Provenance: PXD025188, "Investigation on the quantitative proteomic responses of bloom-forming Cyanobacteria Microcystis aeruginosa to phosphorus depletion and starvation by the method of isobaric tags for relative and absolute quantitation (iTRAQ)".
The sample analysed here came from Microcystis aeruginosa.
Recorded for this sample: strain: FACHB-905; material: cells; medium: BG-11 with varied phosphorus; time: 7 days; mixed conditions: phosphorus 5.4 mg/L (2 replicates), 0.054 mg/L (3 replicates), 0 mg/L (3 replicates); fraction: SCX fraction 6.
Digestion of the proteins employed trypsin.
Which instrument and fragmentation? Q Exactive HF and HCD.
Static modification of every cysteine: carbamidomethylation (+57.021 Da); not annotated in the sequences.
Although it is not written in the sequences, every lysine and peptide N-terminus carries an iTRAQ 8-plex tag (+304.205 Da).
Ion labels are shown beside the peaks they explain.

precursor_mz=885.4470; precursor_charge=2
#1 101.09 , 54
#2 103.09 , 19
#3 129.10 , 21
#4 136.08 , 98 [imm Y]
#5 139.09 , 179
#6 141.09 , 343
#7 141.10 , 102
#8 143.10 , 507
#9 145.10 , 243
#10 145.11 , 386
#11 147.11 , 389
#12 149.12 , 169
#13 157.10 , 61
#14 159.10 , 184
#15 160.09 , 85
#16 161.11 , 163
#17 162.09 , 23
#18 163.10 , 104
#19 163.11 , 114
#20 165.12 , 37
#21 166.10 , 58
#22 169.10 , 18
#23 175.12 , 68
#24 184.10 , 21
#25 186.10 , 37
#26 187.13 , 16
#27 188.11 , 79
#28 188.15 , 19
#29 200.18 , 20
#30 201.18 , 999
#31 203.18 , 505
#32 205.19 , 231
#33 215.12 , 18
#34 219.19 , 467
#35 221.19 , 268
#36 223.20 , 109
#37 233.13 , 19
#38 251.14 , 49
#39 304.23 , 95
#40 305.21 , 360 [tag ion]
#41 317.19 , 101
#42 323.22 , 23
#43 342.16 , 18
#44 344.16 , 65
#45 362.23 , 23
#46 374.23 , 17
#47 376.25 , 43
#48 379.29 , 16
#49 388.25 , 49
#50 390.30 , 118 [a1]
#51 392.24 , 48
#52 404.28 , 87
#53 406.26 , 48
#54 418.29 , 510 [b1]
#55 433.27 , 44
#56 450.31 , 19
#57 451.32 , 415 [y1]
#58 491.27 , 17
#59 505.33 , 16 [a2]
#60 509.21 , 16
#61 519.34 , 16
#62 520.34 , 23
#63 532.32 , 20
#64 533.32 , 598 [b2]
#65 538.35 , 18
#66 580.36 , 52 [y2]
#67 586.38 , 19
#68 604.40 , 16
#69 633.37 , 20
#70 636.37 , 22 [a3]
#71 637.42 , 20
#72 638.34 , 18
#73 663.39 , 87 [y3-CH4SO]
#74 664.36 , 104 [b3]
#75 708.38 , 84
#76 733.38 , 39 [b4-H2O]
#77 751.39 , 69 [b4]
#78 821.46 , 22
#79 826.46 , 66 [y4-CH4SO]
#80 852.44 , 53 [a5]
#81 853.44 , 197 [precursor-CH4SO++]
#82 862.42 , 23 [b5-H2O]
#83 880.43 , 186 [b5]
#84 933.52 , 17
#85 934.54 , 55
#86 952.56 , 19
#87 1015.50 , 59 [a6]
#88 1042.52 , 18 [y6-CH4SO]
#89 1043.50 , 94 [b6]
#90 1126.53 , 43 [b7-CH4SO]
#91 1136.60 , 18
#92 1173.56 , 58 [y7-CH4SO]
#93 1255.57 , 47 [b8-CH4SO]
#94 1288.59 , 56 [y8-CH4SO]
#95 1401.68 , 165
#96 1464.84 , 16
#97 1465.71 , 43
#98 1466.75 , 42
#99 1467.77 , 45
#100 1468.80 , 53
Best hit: IDMSEYM(ox)EK 99%
Modifications: oxidation on M7; Elemental formula: C62[13C]14H124N16[15N]2O25S2; Mass error: -2.4 ppm; Explained intensity: 31%; Bond coverage: 8 of 8; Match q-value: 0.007; Observed mass: 1768.879 Da